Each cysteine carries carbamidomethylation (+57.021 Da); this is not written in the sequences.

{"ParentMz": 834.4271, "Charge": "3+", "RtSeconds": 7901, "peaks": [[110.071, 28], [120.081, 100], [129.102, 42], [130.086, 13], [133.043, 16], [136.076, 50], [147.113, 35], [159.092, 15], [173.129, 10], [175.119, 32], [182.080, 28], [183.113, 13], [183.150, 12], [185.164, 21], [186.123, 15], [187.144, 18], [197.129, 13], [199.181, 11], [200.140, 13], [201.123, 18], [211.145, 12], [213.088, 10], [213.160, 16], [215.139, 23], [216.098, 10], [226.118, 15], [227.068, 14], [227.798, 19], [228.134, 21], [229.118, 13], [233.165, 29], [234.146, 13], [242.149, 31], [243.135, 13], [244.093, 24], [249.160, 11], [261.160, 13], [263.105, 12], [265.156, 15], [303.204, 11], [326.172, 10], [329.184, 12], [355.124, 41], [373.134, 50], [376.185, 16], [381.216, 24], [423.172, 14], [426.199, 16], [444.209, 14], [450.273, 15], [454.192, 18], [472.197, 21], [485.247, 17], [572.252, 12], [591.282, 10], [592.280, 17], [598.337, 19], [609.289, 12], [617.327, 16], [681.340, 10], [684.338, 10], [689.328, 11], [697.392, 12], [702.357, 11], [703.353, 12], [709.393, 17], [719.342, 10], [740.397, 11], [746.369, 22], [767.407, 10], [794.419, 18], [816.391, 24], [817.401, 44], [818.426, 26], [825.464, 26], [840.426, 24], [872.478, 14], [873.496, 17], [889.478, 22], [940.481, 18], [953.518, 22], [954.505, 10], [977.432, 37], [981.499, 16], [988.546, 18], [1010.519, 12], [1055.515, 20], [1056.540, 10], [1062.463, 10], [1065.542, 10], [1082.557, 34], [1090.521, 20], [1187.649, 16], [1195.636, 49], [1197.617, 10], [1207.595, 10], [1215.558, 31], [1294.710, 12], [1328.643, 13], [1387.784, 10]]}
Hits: {"VSTLNVWPLYICDDGAVIFYR": "90%"}
Elemental formula: C117H173N27O32S; Calculated mass: 2500.2461 Da; Error: +5.4 ppm; Explained intensity: 19%; Cleavages seen: 9 of 20; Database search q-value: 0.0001; Source protein: Ubiquitin carboxyl-terminal hydrolase 47 (Usp47, Q8BY87); Location: 1299-1319; Order not shown by the fragments: V1-Y10, G15-A16, F19-Y20
Peak annotations: 120.081 = imm(F); 133.043 = imm(C(cam)); 136.076 = imm(Y); 159.092 = imm(W); 175.119 = y1; 485.247 = y3; 598.337 = y4; 697.392 = y5; 825.464 = y7; 940.481 = y8; 1055.515 = y9; 1215.558 = y10; 1328.643 = y11

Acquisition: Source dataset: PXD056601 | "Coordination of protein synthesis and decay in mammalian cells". This sample is of Mus musculus origin. FASP digestion (TCEP reduction, iodoacetamide alkylation, trypsin/LysC), C18 StageTip desalting; nanoLC on 50 cm C18 column, 150 min gradient, Orbitrap Exploris 480, data-dependent HCD acquisition, label-free quantification. The proteins were cleaved with trypsin. MS2 spectra: HCD, acquired on Orbitrap Exploris 480.